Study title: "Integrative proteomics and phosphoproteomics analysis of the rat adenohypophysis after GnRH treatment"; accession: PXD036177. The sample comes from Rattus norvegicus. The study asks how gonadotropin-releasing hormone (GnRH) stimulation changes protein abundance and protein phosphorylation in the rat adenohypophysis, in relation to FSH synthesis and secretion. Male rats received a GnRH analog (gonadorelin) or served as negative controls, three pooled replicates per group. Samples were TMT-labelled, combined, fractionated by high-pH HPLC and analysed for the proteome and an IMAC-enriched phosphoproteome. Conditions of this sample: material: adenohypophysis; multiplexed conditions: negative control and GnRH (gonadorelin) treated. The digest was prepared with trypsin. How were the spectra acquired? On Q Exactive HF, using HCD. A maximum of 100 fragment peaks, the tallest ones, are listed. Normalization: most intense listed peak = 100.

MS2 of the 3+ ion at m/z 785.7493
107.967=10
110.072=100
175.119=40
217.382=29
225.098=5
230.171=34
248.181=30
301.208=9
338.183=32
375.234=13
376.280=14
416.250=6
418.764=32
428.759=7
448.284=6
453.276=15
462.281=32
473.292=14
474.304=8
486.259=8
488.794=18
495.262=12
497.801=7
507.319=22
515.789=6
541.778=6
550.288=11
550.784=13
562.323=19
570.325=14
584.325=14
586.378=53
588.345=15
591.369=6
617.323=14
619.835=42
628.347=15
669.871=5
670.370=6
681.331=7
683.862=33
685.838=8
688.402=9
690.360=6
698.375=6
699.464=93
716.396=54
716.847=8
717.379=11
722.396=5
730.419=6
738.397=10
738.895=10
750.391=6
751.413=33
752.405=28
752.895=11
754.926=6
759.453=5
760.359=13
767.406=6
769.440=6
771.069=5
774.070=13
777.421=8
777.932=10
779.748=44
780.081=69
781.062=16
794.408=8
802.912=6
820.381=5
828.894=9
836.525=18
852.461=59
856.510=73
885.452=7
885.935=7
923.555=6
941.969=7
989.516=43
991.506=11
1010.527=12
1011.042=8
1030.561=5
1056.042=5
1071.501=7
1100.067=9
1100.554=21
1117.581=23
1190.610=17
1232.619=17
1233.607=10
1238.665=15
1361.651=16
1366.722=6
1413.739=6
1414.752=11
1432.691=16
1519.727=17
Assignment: [TMT6plex]-ATALLHSAEDQHTYNVTVR
Posterior probability: 0.99
Molecular formula: C99[13C]4H164N29[15N]O33
Monoisotopic mass: 2354.2182 Da
Error: +3.4 ppm
Matched intensity: 65%
What each peak is: 110.072: immonium H, 175.119: y1, 225.098: internal HS, 230.171: whole tag, 301.208: b1, 338.183: internal LHS, 375.234: y3, 418.764: b6++, 453.276: b7-H2O++, 462.281: b7++, 473.292: b3, 474.304: y4, 486.259: y8-H2O++, 488.794: b8-H2O++, 495.262: y8++, 497.801: b8++, 550.288: y9-H2O++, 550.784: y9-NH3++, 562.323: b9++, 586.378: b4, 588.345: y5, 619.835: b10++, 681.331: y11++, 683.862: b11++, 699.464: b5, 716.847: y12++, 751.413: y6, 752.405: b12++, 760.359: y13++, 779.748: parent-H2O+++, 780.081: parent-NH3+++, 794.408: b13-NH3++, 802.912: b13++, 820.381: y14-NH3++, 828.894: y14++, 836.525: b6, 852.461: y7, 923.555: b7, 941.969: y16++, 989.516: y8, 1100.554: y9-NH3, 1117.581: y9, 1232.619: y10, 1238.665: b10, 1361.651: y11, 1366.722: b11, 1432.691: y12, 1519.727: y13